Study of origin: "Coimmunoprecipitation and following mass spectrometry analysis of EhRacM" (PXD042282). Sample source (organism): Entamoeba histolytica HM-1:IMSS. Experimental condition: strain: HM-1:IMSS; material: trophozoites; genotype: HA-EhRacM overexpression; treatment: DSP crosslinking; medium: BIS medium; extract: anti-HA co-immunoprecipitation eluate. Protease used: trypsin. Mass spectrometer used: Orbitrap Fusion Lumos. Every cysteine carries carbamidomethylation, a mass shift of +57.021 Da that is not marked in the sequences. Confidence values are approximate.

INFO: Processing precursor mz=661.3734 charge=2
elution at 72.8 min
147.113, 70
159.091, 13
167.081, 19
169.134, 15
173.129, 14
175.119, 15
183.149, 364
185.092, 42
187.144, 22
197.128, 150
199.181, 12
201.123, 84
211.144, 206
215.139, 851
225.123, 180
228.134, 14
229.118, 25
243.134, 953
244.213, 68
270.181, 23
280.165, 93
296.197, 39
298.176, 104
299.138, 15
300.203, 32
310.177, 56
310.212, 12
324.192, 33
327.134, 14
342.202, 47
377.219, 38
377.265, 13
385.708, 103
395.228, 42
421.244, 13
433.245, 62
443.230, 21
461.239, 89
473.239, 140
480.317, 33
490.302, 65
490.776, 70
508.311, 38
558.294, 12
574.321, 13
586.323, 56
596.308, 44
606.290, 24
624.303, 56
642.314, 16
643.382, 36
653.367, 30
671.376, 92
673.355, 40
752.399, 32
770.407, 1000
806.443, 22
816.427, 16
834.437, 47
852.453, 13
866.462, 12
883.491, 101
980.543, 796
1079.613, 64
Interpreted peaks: y1 147.113, int. PS-H2O 167.081, int. VP-CO 169.134, int. SI-CO 173.129, int. PL-CO 183.149, int. PS 185.092, int. VP 197.128, int. SI 201.123, int. PL 211.144, a2 215.139, b2-H2O 225.123, b2 243.134, int. LPS-H2O 280.165, int. LPS 298.176, int. YY-CO 299.138, y2 310.177, int. LVP 310.212, b3-H2O 324.192, int. YY 327.134, b3 342.202, y6++ 385.708, int. PLPS 395.228, b4-H2O 421.244, y7-H2O++ 433.245, int. PSIY 461.239, y3 473.239, y8++ 490.776, int. PLPSI 508.311, y4 586.323, int. PSIYY 624.303, int. PLPSIY 671.376, y5 673.355, y6-H2O 752.399, y6 770.407, y7-NH3 866.462, y7 883.491, y8 980.543, y9 1079.613
Suggested sequence: ELVPLPSIYYK
P(correct): 0.99
Other candidates: none
PTMs: none
Precursor error: -0.5 ppm
Share of listed intensity explained: 90%
Backbone bonds with an ion: 9 of 10
Order not shown by the fragments: E1-L2